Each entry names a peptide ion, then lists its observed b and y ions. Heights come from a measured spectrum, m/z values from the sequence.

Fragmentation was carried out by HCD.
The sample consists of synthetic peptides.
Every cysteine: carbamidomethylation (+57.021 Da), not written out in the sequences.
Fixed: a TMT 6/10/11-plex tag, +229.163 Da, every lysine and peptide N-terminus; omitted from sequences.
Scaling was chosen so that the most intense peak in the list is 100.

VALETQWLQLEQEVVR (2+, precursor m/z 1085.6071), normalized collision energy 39
peak 400.276 I=100 [b2]
peak 329.239 I=95 [b1]
peak 642.402 I=48 [b4]
peak 513.360 I=47 [b3]
peak 175.119 I=42 [y1]
peak 871.509 I=34 [b6]
peak 630.357 I=27 [y5]
peak 373.256 I=21 [y3]
peak 743.450 I=17 [b5]
peak 872.484 I=16 [y7]
peak 1299.706 I=15 [y10]
peak 1057.588 I=14 [b7]
peak 1113.626 I=14 [y9]
peak 1000.542 I=10 [y8]
peak 1170.672 I=10 [b8]
peak 759.400 I=9 [y6]
peak 274.187 I=8 [y2]
peak 502.298 I=7 [y4]
peak 1528.812 I=7 [y12]
peak 1298.731 I=5 [b9]
peak 1427.764 I=5 [y11]
peak 1657.854 I=3 [y13]
peak 1411.815 I=2 [b10]
peak 1540.857 I=1 [b11]
peak 1770.938 I=1 [y14]
peak 1841.976 I=1 [y15]

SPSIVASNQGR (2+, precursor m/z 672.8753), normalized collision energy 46
peak 614.371 I=100 [b4]
peak 317.202 I=88 [b1]
peak 175.119 I=67 [y1]
peak 501.287 I=63 [b3]
peak 1028.548 I=49 [y10]
peak 713.440 I=42 [b5]
peak 731.379 I=28 [y7]
peak 632.311 I=26 [y6]
peak 232.140 I=21 [y2]
peak 561.274 I=19 [y5]
peak 784.477 I=18 [b6]
peak 931.496 I=18 [y9]
peak 360.199 I=15 [y3]
peak 844.464 I=13 [y8]
peak 474.242 I=12 [y4]
peak 871.509 I=6 [b7]
peak 985.552 I=4 [b8]
peak 414.255 I=3 [b2]

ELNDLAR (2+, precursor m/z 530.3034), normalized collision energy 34
peak 701.367 I=100 [b4]
peak 359.240 I=53 [y3]
peak 175.119 I=39 [y1]
peak 814.451 I=21 [b5]
peak 885.488 I=17 [b6]
peak 472.297 I=6 [b2]
peak 586.340 I=6 [b3]
peak 246.156 I=3 [y2]
peak 588.310 I=3 [y5]
peak 474.267 I=2 [y4]

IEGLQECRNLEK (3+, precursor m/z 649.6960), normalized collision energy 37
peak 524.792 I=100 [y6(2+)]
peak 376.276 I=81 [y1]
peak 505.318 I=69 [y2]
peak 642.402 I=69 [b4]
peak 899.504 I=62 [b6]
peak 770.461 I=56 [b5]
peak 343.254 I=50 [b1]
peak 472.297 I=50 [b2]
peak 529.318 I=50 [b3]
peak 732.445 I=50 [y4]
peak 802.917 I=50 [y11(2+)]
peak 618.402 I=38 [y3]
peak 738.396 I=38 [y10(2+)]
peak 608.321 I=25 [b8(2+)]
peak 786.406 I=19 [b11(2+)]
peak 1059.534 I=12 [b7]
peak 444.777 I=6 [y5(2+)]
peak 665.343 I=6 [b9(2+)]
peak 721.885 I=6 [b10(2+)]

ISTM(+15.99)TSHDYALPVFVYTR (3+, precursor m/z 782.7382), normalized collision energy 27
peak 676.821 I=100 [b10(2+)]
peak 881.488 I=77 [y7]
peak 559.771 I=54 [b8(2+)]
peak 733.363 I=50 [b11(2+)]
peak 641.303 I=38 [b9(2+)]
peak 994.572 I=15 [y8]
peak 502.258 I=12 [b7(2+)]
peak 1065.609 I=12 [y9]
peak 1228.672 I=12 [y10]
peak 740.883 I=8 [y12(2+)]
peak 866.449 I=8 [b6]
peak 1343.699 I=8 [y11]
peak 441.248 I=4 [y7(2+)]
peak 685.367 I=4 [y5]

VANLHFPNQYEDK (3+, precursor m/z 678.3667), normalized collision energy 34
peak 627.403 I=100 [b4]
peak 382.734 I=86 [b5(2+)]
peak 764.462 I=46 [b5]
peak 1122.563 I=44 [y7]
peak 376.276 I=38 [y1]
peak 620.345 I=34 [y3]
peak 514.319 I=32 [b3]
peak 783.409 I=32 [y4]
peak 561.785 I=29 [y7(2+)]
peak 911.530 I=25 [b6]
peak 456.269 I=24 [b6(2+)]
peak 491.303 I=22 [y2]
peak 635.319 I=15 [y8(2+)]
peak 625.846 I=10 [b9(2+)]
peak 1025.510 I=10 [y6]
peak 329.239 I=5 [b1]
peak 1269.631 I=5 [y8]
peak 400.276 I=4 [b2]
peak 504.795 I=2 [b7(2+)]
peak 707.377 I=2 [b10(2+)]
peak 513.259 I=1 [y6(2+)]
peak 829.412 I=1 [b12(2+)]

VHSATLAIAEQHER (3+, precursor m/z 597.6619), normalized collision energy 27
peak 455.271 I=100 [b7(2+)]
peak 769.359 I=47 [y6]
peak 363.211 I=42 [b5(2+)]
peak 419.753 I=41 [b6(2+)]
peak 698.322 I=26 [y5]
peak 882.443 I=26 [y7]
peak 953.480 I=21 [y8]
peak 511.813 I=18 [b8(2+)]
peak 385.183 I=15 [y6(2+)]
peak 441.725 I=15 [y7(2+)]
peak 569.279 I=13 [y4]
peak 312.687 I=12 [b4(2+)]
peak 477.244 I=12 [y8(2+)]
peak 909.536 I=12 [b7]
peak 547.332 I=10 [b9(2+)]
peak 175.119 I=9 [y1]
peak 725.414 I=9 [b5]
peak 277.168 I=8 [b3(2+)]
peak 441.220 I=8 [y3]
peak 624.367 I=6 [b4]
peak 304.162 I=5 [y2]
peak 533.786 I=5 [y9(2+)]
peak 584.309 I=5 [y10(2+)]
peak 838.498 I=5 [b6]
peak 349.664 I=4 [y5(2+)]
peak 466.298 I=4 [b2]
peak 611.853 I=4 [b10(2+)]
peak 808.933 I=4 [b13(2+)]
peak 1066.564 I=4 [y9]
peak 675.883 I=3 [b11(2+)]
peak 744.412 I=3 [b12(2+)]
peak 1022.620 I=3 [b8]
peak 233.652 I=1 [b2(2+)]
peak 329.239 I=1 [b1]
peak 553.330 I=1 [b3]
peak 731.873 I=1 [y13(2+)]
peak 1167.612 I=1 [y10]

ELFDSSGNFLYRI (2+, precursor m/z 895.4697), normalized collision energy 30
peak 734.392 I=100 [b4]
peak 1056.547 I=89 [y9]
peak 359.213 I=50 [b1]
peak 472.297 I=33 [b2]
peak 829.922 I=33 [b12(2+)]
peak 1318.643 I=28 [y11]
peak 1431.727 I=28 [y12]
peak 1079.521 I=22 [b8]
peak 619.365 I=17 [b3]
peak 1171.574 I=17 [y10]
peak 1226.589 I=17 [b9]
peak 821.424 I=11 [b5]
peak 1339.673 I=11 [b10]
peak 288.203 I=6 [y2]
peak 882.483 I=6 [y7]
peak 908.456 I=6 [b6]
peak 965.478 I=6 [b7]
peak 969.515 I=6 [y8]

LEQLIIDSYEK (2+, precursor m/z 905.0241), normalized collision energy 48
peak 600.355 I=100 [b3]
peak 472.297 I=90 [b2]
peak 343.254 I=56 [b1]
peak 376.276 I=41 [y1]
peak 713.440 I=38 [b4]
peak 505.318 I=13 [y2]
peak 755.414 I=12 [y4]
peak 826.524 I=10 [b5]
peak 668.382 I=7 [y3]
peak 870.441 I=5 [y5]
peak 1054.635 I=4 [b7]
peak 983.525 I=3 [y6]
peak 669.379 I=1 [y9(2+)]
peak 939.608 I=1 [b6]

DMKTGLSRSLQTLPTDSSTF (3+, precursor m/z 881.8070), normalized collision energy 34
peak 267.134 I=100 [y2]
peak 166.086 I=91 [y1]
peak 945.548 I=87 [b13(2+)]
peak 889.006 I=82 [b12(2+)]
peak 1102.111 I=46 [b16(2+)]
peak 838.482 I=44 [b11(2+)]
peak 345.197 I=40 [b1]
peak 754.325 I=25 [y7]
peak 774.453 I=14 [b10(2+)]
peak 674.395 I=13 [b8(2+)]
peak 1145.627 I=13 [b17(2+)]
peak 1044.598 I=8 [b15(2+)]
peak 552.828 I=7 [b6(2+)]
peak 717.911 I=7 [b9(2+)]
peak 1189.144 I=7 [b18(2+)]
peak 417.251 I=6 [b3(2+)]
peak 467.775 I=6 [b4(2+)]
peak 496.286 I=6 [b5(2+)]
peak 596.344 I=5 [b7(2+)]
peak 833.496 I=5 [b3]
peak 354.166 I=4 [y3]
peak 476.238 I=4 [b2]
peak 994.074 I=4 [b14(2+)]
peak 657.273 I=1 [y6]
peak 934.543 I=1 [b4]
peak 1104.649 I=1 [b6]

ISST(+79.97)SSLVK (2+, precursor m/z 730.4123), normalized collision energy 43
peak 376.276 I=100 [y1]
peak 343.254 I=62 [b1]
peak 430.286 I=40 [b2]
peak 475.344 I=35 [y2]
peak 762.492 I=18 [y5]
peak 588.428 I=15 [y3]
peak 675.460 I=14 [y4]
peak 517.318 I=12 [b3]

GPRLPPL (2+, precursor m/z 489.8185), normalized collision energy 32
peak 326.207 I=100 [y3]
peak 327.218 I=30 [b4(2+)]
peak 229.155 I=27 [y2]
peak 375.745 I=25 [b5(2+)]
peak 424.271 I=20 [b6(2+)]
peak 540.346 I=18 [b3]
peak 653.430 I=14 [b4]
peak 692.445 I=8 [y6]
peak 287.192 I=7 [b1]
peak 439.292 I=4 [y4]
peak 750.482 I=4 [b5]

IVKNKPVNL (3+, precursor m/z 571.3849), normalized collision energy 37
peak 343.254 I=100 [b1]
peak 685.450 I=95 [y8(2+)]
peak 635.944 I=90 [b5(2+)]
peak 442.266 I=49 [y4]
peak 457.315 I=41 [b4(2+)]
peak 442.323 I=37 [b2]
peak 246.145 I=34 [y2]
peak 400.294 I=27 [b3(2+)]
peak 799.524 I=20 [y5]
peak 913.567 I=20 [y6]
peak 734.005 I=17 [b7(2+)]
peak 791.026 I=7 [b8(2+)]
peak 345.213 I=5 [y3]
peak 684.471 I=5 [b6(2+)]
peak 1270.825 I=5 [y7]